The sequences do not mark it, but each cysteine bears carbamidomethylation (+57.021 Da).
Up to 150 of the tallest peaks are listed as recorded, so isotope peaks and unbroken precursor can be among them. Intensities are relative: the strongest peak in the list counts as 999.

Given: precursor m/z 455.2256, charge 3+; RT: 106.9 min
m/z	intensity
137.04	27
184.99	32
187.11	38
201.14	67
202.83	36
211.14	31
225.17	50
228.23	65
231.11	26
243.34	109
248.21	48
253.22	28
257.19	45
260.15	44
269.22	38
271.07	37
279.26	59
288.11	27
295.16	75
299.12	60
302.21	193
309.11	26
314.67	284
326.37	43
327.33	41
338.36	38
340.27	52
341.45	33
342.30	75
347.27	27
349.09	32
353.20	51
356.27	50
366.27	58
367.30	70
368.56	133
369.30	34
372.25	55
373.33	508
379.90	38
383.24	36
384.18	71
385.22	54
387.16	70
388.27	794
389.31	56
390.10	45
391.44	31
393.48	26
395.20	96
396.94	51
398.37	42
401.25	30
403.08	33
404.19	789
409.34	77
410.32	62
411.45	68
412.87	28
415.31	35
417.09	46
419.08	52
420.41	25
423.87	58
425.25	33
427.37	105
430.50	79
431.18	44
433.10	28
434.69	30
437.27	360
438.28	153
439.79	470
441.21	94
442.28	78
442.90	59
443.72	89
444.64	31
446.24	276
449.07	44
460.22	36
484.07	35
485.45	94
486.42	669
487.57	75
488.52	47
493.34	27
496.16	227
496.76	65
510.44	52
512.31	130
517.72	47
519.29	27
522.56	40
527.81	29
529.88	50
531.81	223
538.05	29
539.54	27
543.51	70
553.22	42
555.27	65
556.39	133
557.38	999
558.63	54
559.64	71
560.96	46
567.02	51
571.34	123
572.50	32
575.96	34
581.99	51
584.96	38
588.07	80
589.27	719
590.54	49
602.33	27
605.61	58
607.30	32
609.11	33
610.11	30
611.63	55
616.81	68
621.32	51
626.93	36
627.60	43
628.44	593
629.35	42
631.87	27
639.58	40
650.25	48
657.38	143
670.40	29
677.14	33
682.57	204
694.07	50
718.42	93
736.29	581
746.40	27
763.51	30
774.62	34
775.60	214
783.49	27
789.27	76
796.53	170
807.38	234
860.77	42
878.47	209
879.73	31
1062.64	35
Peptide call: ADDSAEFAALAFK[Label:13C(6)15N(2)]
Match confidence: 99%
Mods: a heavy SILAC label on K13
Formula: C55[13C]6H90N12[15N]2O21
Monoisotopic mass: 1362.6547 Da
Error: +0.2 ppm
Cleavages seen: 8 of 12
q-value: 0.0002
Source protein: Elongation factor G (fusA, A6QEJ9)
Species: Staphylococcus aureus
Order taken from the database: A1-D2, D3-A5, F12-K13
Peaks accounted for: 557.38 (y5), 388.27 (y7^2), 404.19 (b8^2), 589.27 (b6 or y11^2), 486.42 (y4), 628.44 (y6), 736.29 (b7), 373.33 (y3), 439.79 (b9^2), 314.67 (y6^2), 807.38 (b8), 496.16 (b10^2), 531.81 (y10^2 or b11^2), 775.60 (y7), 878.47 (b9), 302.21 (y2), 368.56 (b7^2), 571.34 (b6-H2O), 395.20 (b8-H2O^2), 718.42 (b7-H2O), 487.57 (y4 isotope), 629.35 (y6 isotope), 187.11 (b2), 460.22 (b5), 572.50 (b6-H2O isotope)

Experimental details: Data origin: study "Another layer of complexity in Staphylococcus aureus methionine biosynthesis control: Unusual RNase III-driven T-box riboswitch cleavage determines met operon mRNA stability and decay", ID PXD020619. Sampled organism(s): Staphylococcus aureus subsp. aureus str. Newman. Protein cleavage by trypsin. Frag. method: CID. The fragment scans are low resolution (about ±0.5 m/z).